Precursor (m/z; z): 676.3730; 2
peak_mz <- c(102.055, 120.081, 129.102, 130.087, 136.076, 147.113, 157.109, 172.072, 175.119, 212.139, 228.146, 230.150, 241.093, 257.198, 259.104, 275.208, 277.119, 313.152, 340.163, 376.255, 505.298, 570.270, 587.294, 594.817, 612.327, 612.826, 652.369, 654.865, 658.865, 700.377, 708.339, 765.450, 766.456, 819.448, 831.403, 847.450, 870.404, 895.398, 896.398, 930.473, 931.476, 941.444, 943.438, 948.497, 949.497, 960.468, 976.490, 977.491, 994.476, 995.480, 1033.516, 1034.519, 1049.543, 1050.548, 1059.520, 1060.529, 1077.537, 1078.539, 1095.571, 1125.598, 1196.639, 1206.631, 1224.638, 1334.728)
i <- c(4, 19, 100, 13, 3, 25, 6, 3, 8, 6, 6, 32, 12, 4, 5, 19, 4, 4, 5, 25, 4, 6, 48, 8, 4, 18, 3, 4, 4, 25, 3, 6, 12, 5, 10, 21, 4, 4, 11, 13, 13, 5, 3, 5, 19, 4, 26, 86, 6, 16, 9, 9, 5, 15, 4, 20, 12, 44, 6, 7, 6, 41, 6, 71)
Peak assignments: 147.11 y1 | 275.21 y2 | 376.26 y3 | 505.30 y4 | 652.37 y5 | 765.45 y6 | 228.15 b2 | 587.29 b5 | 700.38 b6 | 847.45 b7 | 976.49 b8 | 1077.54 b9 | 129.10 y1-H2O | 130.09 y1-NH3 | 257.20 y2-H2O | 570.27 b5-NH3 | 1059.52 b9-H2O | 819.45 a7 | 948.50 a8 | 1049.54 a9 | 102.06 imm E | 120.08 imm F
Top candidate: RAPFDLFETKK, 99%
Modified residues: none; Calculated monoisotopic mass: 1350.7296 Da; Precursor error: +1.4 ppm; Backbone bonds with an ion: 7 of 10; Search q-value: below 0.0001; Protein: Histidine kinase/HSP90-like ATPase domain-containing protein (SMACR_04445, A0A8S8ZWW4); Measured neutral mass: 1350.731 Da

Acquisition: Material from Sordaria macrospora was analysed. Sample details: strain: R19027 (wild type); genotype: wild type; genome: PRJNA391581; material: mycelium; time: 7 days; medium: BMM liquid medium; method: trypsin digestion, pH 8. Proteins were subjected to digestion with trypsin.